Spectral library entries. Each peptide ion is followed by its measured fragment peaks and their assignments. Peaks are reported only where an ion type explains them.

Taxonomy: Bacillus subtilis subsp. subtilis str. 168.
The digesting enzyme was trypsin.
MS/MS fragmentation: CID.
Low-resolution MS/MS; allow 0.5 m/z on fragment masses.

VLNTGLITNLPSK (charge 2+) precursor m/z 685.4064
327.2; 6 <b3>
331.2; 49 <y3>
428.2; 10 <b4>
444.3; 15 <y4>
467.3; 4 <b5-H2O>
468.3; 4 <b5-NH3>
485.4; 6 <b5>
558.4; 15 <y5>
570.4; 20 <a6 or y11-H2O^2>
579.4; 18 <y11^2>
580.4; 18 <b6-H2O>
598.4; 18 <b6>
659.4; 60 <y6>
676.5; 100 <parent-H2O^2>
693.4; 12 <b7-H2O>
694.5; 18 <b7-NH3>
711.5; 7 <b7>
772.5; 67 <y7>
812.6; 6 <b8>
885.6; 24 <y8>
908.6; 4 <b9-H2O>
909.6; 6 <b9-NH3>
926.7; 12 <b9>
942.6; 39 <y9>
1021.7; 11 <b10-H2O>
1022.7; 19 <b10-NH3>
1039.6; 48 <b10>
1043.6; 12 <y10>
1139.7; 4 <y11-H2O>
1157.7; 31 <y11>
Confidence: confident, 99%

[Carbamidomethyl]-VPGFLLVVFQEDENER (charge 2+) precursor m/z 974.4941
458.3; 9 <b4>
547.3; 7 <y4>
571.4; 35 <b5>
662.3; 8 <y5>
667.5; 8 <b6-NH3>
684.5; 49 <b6>
783.5; 48 <b7>
791.5; 22 <y6>
882.6; 44 <b8>
896.6; 35 <y15^2>
901.5; 9 <y7-H2O>
902.6; 5 <y7-H2O iso1>
919.5; 31 <y7>
1029.8; 9 <b9>
1066.5; 71 <y8>
1148.7; 5 <y9-NH3>
1157.6; 7 <b10>
1165.6; 100 <y9>
1166.6; 7 <y9 iso1>
1264.7; 51 <y10>
1286.9; 7 <b11>
1377.9; 35 <y11>
1490.9; 15 <y12>
1530.9; 5 <b13>
Confidence: fairly confident, 90%